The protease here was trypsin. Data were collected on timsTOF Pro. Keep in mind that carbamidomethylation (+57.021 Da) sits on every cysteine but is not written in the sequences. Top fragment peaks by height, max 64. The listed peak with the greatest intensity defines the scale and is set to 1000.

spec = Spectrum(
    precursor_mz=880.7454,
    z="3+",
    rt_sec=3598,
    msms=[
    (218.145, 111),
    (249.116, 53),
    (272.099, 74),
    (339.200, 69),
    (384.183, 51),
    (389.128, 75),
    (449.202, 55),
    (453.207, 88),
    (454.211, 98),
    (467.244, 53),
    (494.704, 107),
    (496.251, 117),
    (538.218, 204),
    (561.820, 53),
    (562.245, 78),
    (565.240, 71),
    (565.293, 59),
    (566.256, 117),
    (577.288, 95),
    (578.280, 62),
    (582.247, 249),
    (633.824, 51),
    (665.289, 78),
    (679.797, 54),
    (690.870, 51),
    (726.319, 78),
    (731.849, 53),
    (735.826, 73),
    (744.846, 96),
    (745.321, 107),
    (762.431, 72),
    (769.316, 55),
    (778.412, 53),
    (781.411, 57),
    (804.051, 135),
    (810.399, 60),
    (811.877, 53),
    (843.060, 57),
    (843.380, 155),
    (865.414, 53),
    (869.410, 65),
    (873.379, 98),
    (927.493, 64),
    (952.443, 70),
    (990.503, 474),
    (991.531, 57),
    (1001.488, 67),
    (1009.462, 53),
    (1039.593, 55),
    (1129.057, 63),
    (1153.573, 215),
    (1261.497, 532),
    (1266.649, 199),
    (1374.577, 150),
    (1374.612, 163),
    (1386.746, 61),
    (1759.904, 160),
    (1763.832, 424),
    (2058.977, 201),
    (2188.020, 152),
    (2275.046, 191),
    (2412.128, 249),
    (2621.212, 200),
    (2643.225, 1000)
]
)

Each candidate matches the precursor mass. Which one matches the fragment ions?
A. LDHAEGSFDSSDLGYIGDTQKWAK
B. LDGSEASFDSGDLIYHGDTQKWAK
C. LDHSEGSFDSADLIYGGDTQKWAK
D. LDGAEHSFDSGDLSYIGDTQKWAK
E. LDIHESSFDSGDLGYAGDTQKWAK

(C)

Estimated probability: 99%
Assignments:
389.128 int DSAD
453.207 b4
467.244 y8(2+)
494.704 b9(2+)
538.218 b10(2+)
577.288 y10(2+)
582.247 b5
633.824 y11(2+)
726.319 b7
873.379 b8
990.503 y9
1001.488 y18(2+)
1153.573 y10
1261.497 b12
1266.649 y11
1374.577 b13
2058.977 y19
2188.020 y20
2275.046 y21
2412.128 y22